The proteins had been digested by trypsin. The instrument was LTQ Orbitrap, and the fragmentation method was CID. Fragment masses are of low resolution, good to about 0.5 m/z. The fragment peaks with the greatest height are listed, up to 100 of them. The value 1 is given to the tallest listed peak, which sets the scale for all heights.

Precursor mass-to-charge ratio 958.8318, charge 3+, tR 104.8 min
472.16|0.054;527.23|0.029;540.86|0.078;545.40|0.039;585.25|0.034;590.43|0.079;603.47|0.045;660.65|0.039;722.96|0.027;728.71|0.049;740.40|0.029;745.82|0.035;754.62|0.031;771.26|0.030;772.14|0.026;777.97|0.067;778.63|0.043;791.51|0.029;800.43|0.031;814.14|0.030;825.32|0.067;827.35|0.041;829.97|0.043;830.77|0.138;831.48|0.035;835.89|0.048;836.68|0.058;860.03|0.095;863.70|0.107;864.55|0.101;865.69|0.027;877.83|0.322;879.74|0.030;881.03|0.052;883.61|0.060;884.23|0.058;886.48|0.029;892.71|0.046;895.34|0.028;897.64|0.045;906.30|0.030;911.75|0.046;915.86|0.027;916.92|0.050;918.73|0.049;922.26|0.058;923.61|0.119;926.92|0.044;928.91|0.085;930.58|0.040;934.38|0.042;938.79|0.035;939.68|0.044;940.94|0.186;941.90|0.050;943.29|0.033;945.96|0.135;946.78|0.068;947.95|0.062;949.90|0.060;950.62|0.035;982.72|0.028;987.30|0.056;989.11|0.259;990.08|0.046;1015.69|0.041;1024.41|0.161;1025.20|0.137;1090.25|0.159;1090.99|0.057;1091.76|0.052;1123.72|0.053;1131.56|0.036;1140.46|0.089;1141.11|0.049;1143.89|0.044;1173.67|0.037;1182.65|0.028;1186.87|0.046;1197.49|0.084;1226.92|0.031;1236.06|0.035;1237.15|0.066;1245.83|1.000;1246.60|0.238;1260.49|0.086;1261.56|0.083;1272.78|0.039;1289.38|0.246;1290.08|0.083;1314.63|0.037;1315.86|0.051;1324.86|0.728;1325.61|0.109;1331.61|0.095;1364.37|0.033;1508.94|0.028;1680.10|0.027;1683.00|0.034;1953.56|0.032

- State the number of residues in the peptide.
  Its length is 26 residues.

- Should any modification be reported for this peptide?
  No, there is none to report.

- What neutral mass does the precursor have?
  With 1.00728 as the proton mass, (m/z − 1.00728) × 3 = 2873.474 Da.

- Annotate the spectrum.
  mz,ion
777.97,y(13)++
863.70,y(15)++
945.96,y(16)++
989.11,y(17)++
1024.41,y(18)++
1090.25,y(19)++
1140.46,y(20)++
1197.49,y(21)++
1245.83,y(22)++
830.77,y(22)+++
1289.38,y(23)++
860.03,y(23)+++
1324.86,y(24)++
827.35,b(8)+
1272.78,b(24)++
877.83,y(24)-H2O+++ or y(24)-NH3+++

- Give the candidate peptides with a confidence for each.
  LIASPLTMASYGDVLYVPSYESVSRR
Chance of being right: 0.99
Next best: none